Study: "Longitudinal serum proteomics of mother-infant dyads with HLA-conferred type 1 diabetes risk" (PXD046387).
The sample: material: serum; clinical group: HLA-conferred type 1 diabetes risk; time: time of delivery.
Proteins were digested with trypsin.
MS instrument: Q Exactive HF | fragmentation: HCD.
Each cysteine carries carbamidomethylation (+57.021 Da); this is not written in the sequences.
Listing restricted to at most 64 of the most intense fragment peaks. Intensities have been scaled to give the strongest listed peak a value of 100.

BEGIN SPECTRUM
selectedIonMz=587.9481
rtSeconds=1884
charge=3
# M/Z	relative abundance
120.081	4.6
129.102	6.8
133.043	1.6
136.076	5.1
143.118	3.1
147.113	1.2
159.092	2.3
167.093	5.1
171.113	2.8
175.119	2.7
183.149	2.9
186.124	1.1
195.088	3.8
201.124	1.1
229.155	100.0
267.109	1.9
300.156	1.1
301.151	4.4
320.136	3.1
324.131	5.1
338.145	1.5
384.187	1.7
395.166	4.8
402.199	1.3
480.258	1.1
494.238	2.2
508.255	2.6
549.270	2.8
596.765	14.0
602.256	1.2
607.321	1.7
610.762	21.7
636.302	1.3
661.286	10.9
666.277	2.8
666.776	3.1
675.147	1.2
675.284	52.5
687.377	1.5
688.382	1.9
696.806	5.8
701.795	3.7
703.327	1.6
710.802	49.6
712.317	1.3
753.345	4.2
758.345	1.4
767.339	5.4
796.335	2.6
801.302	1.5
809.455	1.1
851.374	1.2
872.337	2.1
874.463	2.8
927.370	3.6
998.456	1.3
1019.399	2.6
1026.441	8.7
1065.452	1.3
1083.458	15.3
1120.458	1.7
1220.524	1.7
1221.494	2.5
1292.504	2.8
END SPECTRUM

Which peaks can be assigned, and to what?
{"immonium F": 120.081, "immonium C(cam)": 133.043, "GH-CO internal": 167.093, "b2": 186.124, "GH internal": 195.088, "y2": 229.155, "HE internal": 267.109, "b3": 301.151, "HEA-H2O internal": 320.136, "GHE internal": 324.131, "HEA internal": 338.145, "b4-H2O": 384.187, "GHEA internal": 395.166, "b4": 402.199, "b5": 549.270, "b11-NH3 2+": 602.256, "b11 2+": 610.762, "b6": 636.302, "b12-H2O 2+": 666.277, "b12-NH3 2+": 666.776, "b12 2+": 675.284, "b13-H2O 2+": 701.795, "b13 2+": 710.802, "b14-H2O 2+": 758.345, "b14 2+": 767.339, "b7": 796.335, "b8": 927.370, "b9": 1026.441, "b10-H2O": 1065.452, "b10": 1083.458, "b11": 1220.524}

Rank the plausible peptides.
KGDTFSCMVGHEALPL, 0.99

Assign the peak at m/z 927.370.
The annotation at m/z 927.370 is b8, which stands for the first 8 residues (KGDTFSCM), charge 1+.

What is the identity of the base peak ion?
Peak m/z 229.155 -> y2: the last 2 residues (PL), charge 1+.

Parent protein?
Immunoglobulin heavy constant alpha 1 (IGHA1, P01876), residues 307 to 322.